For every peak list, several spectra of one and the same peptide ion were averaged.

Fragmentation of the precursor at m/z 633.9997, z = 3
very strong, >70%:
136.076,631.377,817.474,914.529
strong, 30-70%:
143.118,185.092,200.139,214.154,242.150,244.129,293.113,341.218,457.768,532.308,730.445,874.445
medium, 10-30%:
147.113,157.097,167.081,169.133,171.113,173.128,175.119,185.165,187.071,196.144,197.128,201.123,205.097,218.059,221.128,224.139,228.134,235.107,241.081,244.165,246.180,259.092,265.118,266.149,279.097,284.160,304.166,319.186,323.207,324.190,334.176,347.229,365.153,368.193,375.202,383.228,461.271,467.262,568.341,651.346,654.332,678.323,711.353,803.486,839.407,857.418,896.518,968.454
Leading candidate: QIVLNCGEEPSVVANTVK
How sure: almost certain
PTMs: none; Monoisotopic mass: 1898.9772 Da; Bond coverage: 13 of 17; Organism: Escherichia coli; Order not fixed by the main ion series: Q1-I2, L4-N5, C6-E8
Assigned peaks:
ion	m/z
VA-CO internal	143.118
y1+	147.113
PS-CO internal	157.097
PS-H2O internal	167.081
VA internal	171.113
TV-CO internal	173.128
PS internal	185.092
GE internal	187.071
LN-CO internal	200.139
TV internal	201.123
a2+	214.154
NC internal	218.059
b2-H2O+	224.139
LN internal	228.134
EE-H2O internal	241.081
b2+	242.150
y2+	246.180
EE internal	259.092
PSV-H2O internal	266.149
PSV internal	284.160
b3-H2O+	323.207
b3-NH3+	324.190
b3+	341.218
y3+	347.229
PSVV internal	383.228
y9++	457.768
y4+	461.271
y5+	532.308
b5+	568.341
y6+	631.377
b6-NH3+	654.332
b7-NH3+	711.353
y7+	730.445
y8+	817.474
b8-H2O+	839.407
b8+	857.418
y9-H2O+	896.518
y9+	914.529
b9-H2O+	968.454

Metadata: Source organism: Escherichia coli. These are HCD spectra.